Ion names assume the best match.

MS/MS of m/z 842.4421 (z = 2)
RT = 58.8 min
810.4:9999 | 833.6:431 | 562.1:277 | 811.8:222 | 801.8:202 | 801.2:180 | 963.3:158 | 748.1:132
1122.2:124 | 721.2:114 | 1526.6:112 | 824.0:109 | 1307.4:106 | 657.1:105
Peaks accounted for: y2+ (562.1) | y4+ (748.1) | b5+ (721.2) | b9+ (1122.2)
Assignment: [TMT6plex]-M[Oxidation]TSGVSQGEWK[TMT6plex] [0.90]
Modified residues: a TMT 6/10/11-plex tag on the N-terminus, oxidation on M1 and a TMT 6/10/11-plex tag on K11 | Monoisotopic mass: 1682.8704 Da | Precursor mass error: -0.4 ppm | Backbone bonds with an ion: 3 of 10 | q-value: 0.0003 | Observed mass: 1682.870 Da | Order not fixed by the main ion series: M1-V5, S6-Q7, G8-E9, W10-K11

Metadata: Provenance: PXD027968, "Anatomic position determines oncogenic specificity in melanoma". Organism of origin: Homo sapiens. Cleavage enzyme: trypsin. Instrument: Orbitrap Fusion Lumos (fragmentation by CID). Fragment m/z values are accurate only to about 0.5.